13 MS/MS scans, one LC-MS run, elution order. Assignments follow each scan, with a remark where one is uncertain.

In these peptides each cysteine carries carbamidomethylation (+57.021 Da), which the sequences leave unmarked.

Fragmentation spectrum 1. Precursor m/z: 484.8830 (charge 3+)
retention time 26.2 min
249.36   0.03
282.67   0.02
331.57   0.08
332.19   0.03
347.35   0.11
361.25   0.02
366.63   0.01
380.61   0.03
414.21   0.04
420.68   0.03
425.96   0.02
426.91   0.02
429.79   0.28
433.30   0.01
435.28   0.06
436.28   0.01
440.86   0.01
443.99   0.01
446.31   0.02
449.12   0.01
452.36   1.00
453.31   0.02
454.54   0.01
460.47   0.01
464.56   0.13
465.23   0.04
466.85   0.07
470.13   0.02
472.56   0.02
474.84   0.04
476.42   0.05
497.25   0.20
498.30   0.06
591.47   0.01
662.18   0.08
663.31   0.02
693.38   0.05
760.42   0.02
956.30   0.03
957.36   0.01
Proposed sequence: ARS[+79.9663]T[+79.9663]PSPVPQPR (low, 45%); alternatively ARST[+79.9663]PS[+79.9663]PVPQPR (very low, 20%); alternatively ARS[+79.9663]TPS[+79.9663]PVPQPR (very low, 10%)
Same sequence; the site is what is uncertain.
Neutral mass: 1451.627 Da
Assigned peaks under the best match: 497.25 is y4 | 249.36 is y4++ | 693.38 is y6 | 347.35 is y6++ | 956.30 is b8 | 662.18 is b6-H3PO4 | 331.57 is b6-H3PO4++ | 452.36 is p-H3PO4+++ | 498.30 is y4 13C | 663.31 is b6-H3PO4 13C | 957.36 is b8 13C

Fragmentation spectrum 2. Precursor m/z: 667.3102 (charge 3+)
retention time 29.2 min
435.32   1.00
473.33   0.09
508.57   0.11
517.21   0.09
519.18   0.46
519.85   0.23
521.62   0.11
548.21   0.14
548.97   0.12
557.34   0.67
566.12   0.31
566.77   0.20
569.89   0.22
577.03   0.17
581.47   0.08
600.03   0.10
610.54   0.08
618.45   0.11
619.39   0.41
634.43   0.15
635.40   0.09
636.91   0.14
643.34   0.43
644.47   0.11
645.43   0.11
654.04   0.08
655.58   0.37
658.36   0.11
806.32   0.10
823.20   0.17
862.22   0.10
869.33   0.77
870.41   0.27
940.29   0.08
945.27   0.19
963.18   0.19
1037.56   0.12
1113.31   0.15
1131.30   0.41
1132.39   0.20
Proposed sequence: SST[+79.9663]PSHGQTPAPEPISAQK (low, 40%); alternatively SS[+79.9663]TPSHGQTPAPEPISAQK (very low, 25%); alternatively S[+79.9663]STPSHGQTPAPEPISAQK (very low, 15%); alternatively SSTPS[+79.9663]HGQTPAPEPISAQK (very low, 5%)
Same sequence; the site is what is uncertain.
Neutral mass: 1998.909 Da
Assigned peaks under the best match: 643.34 is y6 | 869.33 is y8 | 435.32 is y8++ | 940.29 is y9 | 1037.56 is y10 | 519.18 is y10++ | 569.89 is y11++ | 823.20 is y16++ | 862.22 is b8 | 963.18 is b9 | 1131.30 is b11 | 566.12 is b11++ | 945.27 is b9-H2O | 521.62 is b10-H2O++ | 1113.31 is b11-H2O | 517.21 is b11-H3PO4++ | 557.34 is b11-H2O++ | 644.47 is y6 13C | 870.41 is y8 13C | 1132.39 is b11 13C

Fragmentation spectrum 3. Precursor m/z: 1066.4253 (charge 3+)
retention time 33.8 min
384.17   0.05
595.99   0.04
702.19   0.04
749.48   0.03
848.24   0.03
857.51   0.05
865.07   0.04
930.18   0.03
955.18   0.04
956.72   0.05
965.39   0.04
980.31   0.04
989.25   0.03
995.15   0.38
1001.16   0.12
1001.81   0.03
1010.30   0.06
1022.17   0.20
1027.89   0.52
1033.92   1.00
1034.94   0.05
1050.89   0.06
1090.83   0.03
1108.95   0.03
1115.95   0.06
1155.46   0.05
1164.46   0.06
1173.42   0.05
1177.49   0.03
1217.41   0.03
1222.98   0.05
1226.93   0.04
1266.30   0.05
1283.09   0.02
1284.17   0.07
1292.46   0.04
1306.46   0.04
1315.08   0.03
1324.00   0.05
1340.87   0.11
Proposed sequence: [-17.0265]-QSNASS[+79.9663]DVEVEEKETNVS[+79.9663]KEDTDQEEK (very low, 35%); alternatively [-17.0265]-QSNAS[+79.9663]SDVEVEEKETNVS[+79.9663]KEDTDQEEK (very low, 25%); alternatively [-17.0265]-QS[+79.9663]NASSDVEVEEKETNVS[+79.9663]KEDTDQEEK (very low, 10%); alternatively [-17.0265]-QSNASS[+79.9663]DVEVEEKETNVSKEDT[+79.9663]DQEEK (very low, 5%)
Same sequence; the site is what is uncertain.
Neutral mass: 3196.254 Da
Assigned peaks under the best match: 995.15 is y16++ | 1108.95 is y18++ | 1173.42 is y19++ | 1222.98 is y20++ | 384.17 is b4 | 595.99 is y10-H3PO4++ | 1315.08 is y22-H3PO4++ | 1284.17 is b23-H3PO4++ | 1033.92 is p-H3PO4+++

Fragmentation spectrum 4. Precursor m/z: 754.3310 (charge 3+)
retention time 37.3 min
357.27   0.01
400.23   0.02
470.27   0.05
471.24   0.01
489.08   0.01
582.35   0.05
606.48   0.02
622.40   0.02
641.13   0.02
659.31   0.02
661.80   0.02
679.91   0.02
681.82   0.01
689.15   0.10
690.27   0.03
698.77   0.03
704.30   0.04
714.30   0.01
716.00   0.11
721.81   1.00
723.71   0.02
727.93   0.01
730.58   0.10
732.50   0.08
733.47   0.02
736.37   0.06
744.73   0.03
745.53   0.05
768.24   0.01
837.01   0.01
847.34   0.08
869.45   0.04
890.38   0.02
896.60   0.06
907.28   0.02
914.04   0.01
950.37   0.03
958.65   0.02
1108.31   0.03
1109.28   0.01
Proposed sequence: S[+79.9663]GGDTHS[+79.9663]PPRGLGPSIDTPPR (moderate, 65%); alternatively SGGDT[+79.9663]HS[+79.9663]PPRGLGPSIDTPPR (very low, 20%)
Same sequence; the site is what is uncertain.
Neutral mass: 2259.971 Da
Assigned peaks under the best match: 730.58 is y14++ | 622.40 is y17+++ | 698.77 is y20+++ | 896.60 is b17++ | 400.23 is b5-H3PO4 | 704.30 is b7-H3PO4 | 847.34 is b17-H3PO4++ | 721.81 is p-H3PO4+++

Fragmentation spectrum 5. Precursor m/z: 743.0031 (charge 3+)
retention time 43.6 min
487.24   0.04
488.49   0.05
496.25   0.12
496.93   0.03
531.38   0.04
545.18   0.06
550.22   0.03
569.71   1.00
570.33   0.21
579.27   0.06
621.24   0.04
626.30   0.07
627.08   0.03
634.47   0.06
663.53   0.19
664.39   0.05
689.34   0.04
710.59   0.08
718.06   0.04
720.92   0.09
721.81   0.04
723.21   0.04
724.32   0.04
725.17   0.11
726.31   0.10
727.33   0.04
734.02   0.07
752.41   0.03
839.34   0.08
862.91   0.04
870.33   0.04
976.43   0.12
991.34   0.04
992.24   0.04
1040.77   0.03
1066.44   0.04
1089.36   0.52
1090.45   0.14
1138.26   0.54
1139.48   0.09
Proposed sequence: ALGS[+79.9663]PTKQLLPCEMACNEK (high, 85%); alternatively ALGSPT[+79.9663]KQLLPCEMACNEK (very low, 5%)
Same sequence; the site is what is uncertain.
Modifications: phosphorylation on S4; Share of listed intensity explained: 61%; Neutral mass: 2225.987 Da; Order not shown by the fragments: A1-L9, P11-M14, C16-E18
Assigned peaks under the best match: 550.22 is y4 | 621.24 is y5 | 1138.26 is y9 | 569.71 is y9++ | 626.30 is y10++ | 1089.36 is b10 | 839.34 is b15++ | 1040.77 is b18++ | 496.25 is b10-H3PO4++ | 689.34 is b13-H3PO4++ | 870.33 is b16-H3PO4++ | 976.43 is b9 or b17++ | 1090.45 is b10 13C

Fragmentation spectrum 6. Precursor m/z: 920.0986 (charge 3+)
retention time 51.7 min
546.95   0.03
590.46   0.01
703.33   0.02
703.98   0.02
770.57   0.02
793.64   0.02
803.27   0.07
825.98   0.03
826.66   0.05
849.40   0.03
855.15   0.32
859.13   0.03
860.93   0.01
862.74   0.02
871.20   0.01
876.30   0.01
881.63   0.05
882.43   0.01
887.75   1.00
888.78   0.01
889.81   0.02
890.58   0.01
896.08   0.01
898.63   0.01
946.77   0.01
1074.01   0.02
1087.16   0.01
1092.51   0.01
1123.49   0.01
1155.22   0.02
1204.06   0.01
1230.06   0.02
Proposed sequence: ALS[+79.9663]YAS[+79.9663]LDKEDLLSPINHNTLQR (low, 50%); alternatively ALS[+79.9663]YASLDKEDLLS[+79.9663]PINHNTLQR (very low, 30%); alternatively ALS[+79.9663]Y[+79.9663]ASLDKEDLLSPINHNTLQR (very low, 5%)
Same sequence; the site is what is uncertain.
Neutral mass: 2757.274 Da
Assigned peaks under the best match: 546.95 is y9++ | 803.27 is y20+++ | 770.57 is y20-H3PO4+++ | 887.75 is p-H3PO4+++

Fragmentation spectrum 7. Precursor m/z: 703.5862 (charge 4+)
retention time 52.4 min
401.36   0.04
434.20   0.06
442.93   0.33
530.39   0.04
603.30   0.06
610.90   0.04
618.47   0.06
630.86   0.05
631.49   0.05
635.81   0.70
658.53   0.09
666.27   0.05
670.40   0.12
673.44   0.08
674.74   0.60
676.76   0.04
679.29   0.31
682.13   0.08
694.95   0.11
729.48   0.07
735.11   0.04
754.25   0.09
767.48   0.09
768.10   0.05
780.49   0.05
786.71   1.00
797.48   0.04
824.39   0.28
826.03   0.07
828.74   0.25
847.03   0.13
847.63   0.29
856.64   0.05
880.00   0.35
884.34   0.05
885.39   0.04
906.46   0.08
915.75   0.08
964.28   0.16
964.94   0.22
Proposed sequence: S[+79.9663]SSLGNS[+79.9663]PDRGPLRPFVPEQELLR (very low, 30%); alternatively SS[+79.9663]SLGNS[+79.9663]PDRGPLRPFVPEQELLR (very low, 25%); alternatively SSS[+79.9663]LGNS[+79.9663]PDRGPLRPFVPEQELLR (very low, 25%); alternatively S[+79.9663]SS[+79.9663]LGNSPDRGPLRPFVPEQELLR (very low, 5%)
Same sequence; the site is what is uncertain.
Neutral mass: 2810.316 Da
Assigned peaks under the best match: 401.36 is y3 | 530.39 is y4 | 884.34 is y7 | 442.93 is y7++ | 797.48 is y13++ | 826.03 is y14++ | 767.48 is y19+++ | 786.71 is y20+++ | 824.39 is y21+++ | 880.00 is b23+++ | 915.75 is b17-H3PO4++ | 658.53 is y5 or b12++ | 964.28 is b18-H3PO4++ or b17++ | 679.29 is p-H3PO4++++

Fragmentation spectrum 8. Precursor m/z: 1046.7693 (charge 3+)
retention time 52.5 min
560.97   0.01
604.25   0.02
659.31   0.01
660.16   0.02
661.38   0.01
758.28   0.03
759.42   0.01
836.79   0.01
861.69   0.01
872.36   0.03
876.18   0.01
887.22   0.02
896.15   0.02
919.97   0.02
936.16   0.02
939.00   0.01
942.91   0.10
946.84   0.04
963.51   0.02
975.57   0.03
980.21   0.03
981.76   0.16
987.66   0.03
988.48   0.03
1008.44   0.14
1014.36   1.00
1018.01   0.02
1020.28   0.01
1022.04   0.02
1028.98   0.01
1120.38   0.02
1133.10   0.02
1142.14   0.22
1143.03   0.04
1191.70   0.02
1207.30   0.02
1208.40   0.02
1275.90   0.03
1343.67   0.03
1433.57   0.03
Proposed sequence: TLS[+79.9663]AHS[+79.9663]VPNISGAACSAFSPFGCPYSHR (low, 40%); alternatively T[+79.9663]LSAHS[+79.9663]VPNISGAACSAFSPFGCPYSHR (very low, 25%); alternatively T[+79.9663]LS[+79.9663]AHSVPNISGAACSAFSPFGCPYSHR (very low, 15%)
Same sequence; the site is what is uncertain.
Neutral mass: 3137.286 Da
Assigned peaks under the best match: 1120.38 is y9 | 872.36 is y15++ | 980.21 is y18++ | 1142.14 is y21++ | 1343.67 is y24++ | 896.15 is y24+++ | 975.57 is y26+++ | 887.22 is y25-H3PO4+++ | 942.91 is y26-H3PO4+++ | 758.28 is b7-H3PO4 | 1433.57 is b27-H3PO4++ | 1014.36 is p-H3PO4+++ | 759.42 is b7-H3PO4 13C

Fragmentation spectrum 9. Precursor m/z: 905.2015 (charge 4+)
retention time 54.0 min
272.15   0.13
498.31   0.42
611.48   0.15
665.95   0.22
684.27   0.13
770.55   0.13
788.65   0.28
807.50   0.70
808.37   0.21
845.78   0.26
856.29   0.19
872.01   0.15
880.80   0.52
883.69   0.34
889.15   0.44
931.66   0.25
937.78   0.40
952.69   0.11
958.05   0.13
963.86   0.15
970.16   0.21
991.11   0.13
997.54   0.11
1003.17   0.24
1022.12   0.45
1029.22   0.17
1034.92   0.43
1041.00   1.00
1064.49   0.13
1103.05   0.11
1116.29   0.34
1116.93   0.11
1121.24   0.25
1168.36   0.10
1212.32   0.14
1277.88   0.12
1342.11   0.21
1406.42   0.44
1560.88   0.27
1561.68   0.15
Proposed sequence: KSSVRT[+79.9663]PES[+79.9663]VVSTGPELQPLTSIEQPVIPEPR (very low, 15%); alternatively KS[+79.9663]SVRT[+79.9663]PESVVSTGPELQPLTSIEQPVIPEPR (very low, 15%); alternatively KSS[+79.9663]VRT[+79.9663]PESVVSTGPELQPLTSIEQPVIPEPR (very low, 10%); alternatively KS[+79.9663]SVRTPES[+79.9663]VVSTGPELQPLTSIEQPVIPEPR (very low, 10%)
Same sequence; the site is what is uncertain.
Neutral mass: 3616.777 Da
Assigned peaks under the best match: 272.15 is y2 | 498.31 is y4 | 611.48 is y5 | 807.50 is y7 | 1064.49 is y9 | 665.95 is b11++ | 958.05 is b17++ | 1277.88 is b23++ | 1342.11 is b24++ | 1406.42 is b25++ | 970.16 is b26+++ | 1003.17 is b27+++ | 1560.88 is b28++ | 1041.00 is b28+++ | 1212.32 is b22-H2O++ | 788.65 is y14++ or b14++ | 937.78 is b25+++ or b26-H3PO4+++ | 1022.12 is b18++ or y18++ | 1116.29 is b30+++ or b31-H3PO4+++ | 880.80 is p-H3PO4++++ | 808.37 is y7 13C

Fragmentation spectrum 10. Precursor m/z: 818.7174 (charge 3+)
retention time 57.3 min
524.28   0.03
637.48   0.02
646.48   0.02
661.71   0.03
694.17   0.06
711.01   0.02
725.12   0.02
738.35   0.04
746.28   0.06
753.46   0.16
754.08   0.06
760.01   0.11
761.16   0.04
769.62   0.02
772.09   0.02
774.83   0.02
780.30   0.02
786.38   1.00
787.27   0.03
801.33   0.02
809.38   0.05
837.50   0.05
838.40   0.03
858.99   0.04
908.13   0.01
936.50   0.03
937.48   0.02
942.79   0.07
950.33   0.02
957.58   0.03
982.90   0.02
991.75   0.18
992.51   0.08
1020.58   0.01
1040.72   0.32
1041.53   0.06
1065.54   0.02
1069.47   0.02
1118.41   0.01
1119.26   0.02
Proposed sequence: AFGVPVRT[+79.9663]YT[+79.9663]HEVVTLWYR (low, 45%); alternatively AFGVPVRTY[+79.9663]T[+79.9663]HEVVTLWYR (very low, 30%); alternatively AFGVPVRT[+79.9663]Y[+79.9663]THEVVTLWYR (very low, 25%)
Same sequence; the site is what is uncertain.
Neutral mass: 2453.130 Da
Assigned peaks under the best match: 524.28 is y3 | 637.48 is y4 | 738.35 is y5 | 837.50 is y6 | 936.50 is y7 | 1065.54 is y8 | 1040.72 is y15++ | 760.01 is b12++ | 809.38 is b13++ | 858.99 is b14++ | 646.48 is b11-H3PO4++ | 711.01 is b12-H3PO4++ | 991.75 is y15-H3PO4++ or y14++ | 786.38 is p-H3PO4+++ | 838.40 is y6 13C | 937.48 is y7 13C

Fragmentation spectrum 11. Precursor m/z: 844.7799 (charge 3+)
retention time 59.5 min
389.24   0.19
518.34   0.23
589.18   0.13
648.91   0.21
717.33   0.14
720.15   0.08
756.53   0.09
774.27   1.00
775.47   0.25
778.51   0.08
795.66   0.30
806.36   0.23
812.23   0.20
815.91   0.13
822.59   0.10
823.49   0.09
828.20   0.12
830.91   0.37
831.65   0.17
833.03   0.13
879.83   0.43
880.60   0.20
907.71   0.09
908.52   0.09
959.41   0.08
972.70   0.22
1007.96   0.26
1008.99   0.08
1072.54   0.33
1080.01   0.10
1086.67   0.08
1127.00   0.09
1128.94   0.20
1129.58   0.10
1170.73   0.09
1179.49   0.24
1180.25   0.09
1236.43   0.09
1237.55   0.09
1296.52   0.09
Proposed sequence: KVS[+79.9663]LVLEQMQPLGALAGQAELTR (very high, 99%)
Modifications: phosphorylation on S3; Share of listed intensity explained: 73%; Neutral mass: 2531.318 Da; Order not shown by the fragments: K1-Q8, M9-Q10, P11-L12, G13-A16
Assigned peaks: 389.24 is y3 | 518.34 is y4 | 589.18 is y5 | 717.33 is y6 | 774.27 is y7 | 1086.67 is y11 | 1296.52 is y13 | 648.91 is y13++ | 778.51 is y15++ | 1236.43 is b10 | 879.83 is b16++ | 908.52 is b17++ | 972.70 is b18++ | 1007.96 is b19++ | 1072.54 is b20++ | 1128.94 is b21++ | 1179.49 is b22++ | 795.66 is b15-H3PO4++ | 830.91 is b16-H3PO4++ | 1080.01 is b21-H3PO4++ | 1170.73 is b22-H2O++ | 812.23 is p-H3PO4+++ | 775.47 is y7 13C

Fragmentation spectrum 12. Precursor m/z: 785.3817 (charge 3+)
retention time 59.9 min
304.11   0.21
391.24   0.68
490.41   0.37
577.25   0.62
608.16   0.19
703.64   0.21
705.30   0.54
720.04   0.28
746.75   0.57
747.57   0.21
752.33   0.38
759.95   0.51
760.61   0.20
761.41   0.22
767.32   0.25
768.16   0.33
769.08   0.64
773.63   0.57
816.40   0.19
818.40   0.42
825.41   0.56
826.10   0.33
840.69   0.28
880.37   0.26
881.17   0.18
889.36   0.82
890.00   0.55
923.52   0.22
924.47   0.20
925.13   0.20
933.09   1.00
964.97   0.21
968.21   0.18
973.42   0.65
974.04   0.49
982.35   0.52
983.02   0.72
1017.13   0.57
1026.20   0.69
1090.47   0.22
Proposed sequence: SRESANQPSSVLS[+79.9663]LLQSVSER (low, 40%); alternatively SRESANQPSS[+79.9663]VLSLLQSVSER (very low, 20%); alternatively SRESANQPS[+79.9663]SVLSLLQSVSER (very low, 20%)
Same sequence; the site is what is uncertain.
Neutral mass: 2353.123 Da
Assigned peaks under the best match: 304.11 is y2 | 391.24 is y3 | 490.41 is y4 | 577.25 is y5 | 705.30 is y6 | 818.40 is y7 | 769.08 is b14++ | 825.41 is b15++ | 889.36 is b16++ | 933.09 is b17++ | 982.35 is b18++ | 1026.20 is b19++ | 1090.47 is b20++ | 720.04 is b14-H3PO4++ | 816.40 is b15-H2O++ | 840.69 is b16-H3PO4++ | 880.37 is b16-H2O++ | 1017.13 is b19-H2O++ | 752.33 is p-H3PO4+++

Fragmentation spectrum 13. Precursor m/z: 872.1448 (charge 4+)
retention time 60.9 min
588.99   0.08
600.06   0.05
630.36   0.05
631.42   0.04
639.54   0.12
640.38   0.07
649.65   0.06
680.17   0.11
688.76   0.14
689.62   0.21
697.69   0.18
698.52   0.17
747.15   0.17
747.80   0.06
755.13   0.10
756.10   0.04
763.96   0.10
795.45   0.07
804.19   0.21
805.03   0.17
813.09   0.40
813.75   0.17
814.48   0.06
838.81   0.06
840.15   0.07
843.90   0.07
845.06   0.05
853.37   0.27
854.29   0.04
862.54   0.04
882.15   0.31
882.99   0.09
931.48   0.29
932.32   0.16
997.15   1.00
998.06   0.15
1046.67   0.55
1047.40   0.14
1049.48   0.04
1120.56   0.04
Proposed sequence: unassigned
Neutral mass: 3484.550 Da

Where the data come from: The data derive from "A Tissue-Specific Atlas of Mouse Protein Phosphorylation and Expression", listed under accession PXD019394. Source species: Mus musculus. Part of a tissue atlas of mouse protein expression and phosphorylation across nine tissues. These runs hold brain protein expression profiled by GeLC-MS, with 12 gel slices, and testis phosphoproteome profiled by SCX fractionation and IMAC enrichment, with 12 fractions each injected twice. Recorded for this sample: run type: fraction series; material: testis; extract: phosphopeptides, SCX-IMAC enrichment; fraction: 7. Cleaved with trypsin. MS2 spectra: CID, acquired on LTQ Orbitrap. The fragment scans are low resolution (about ±0.5 m/z).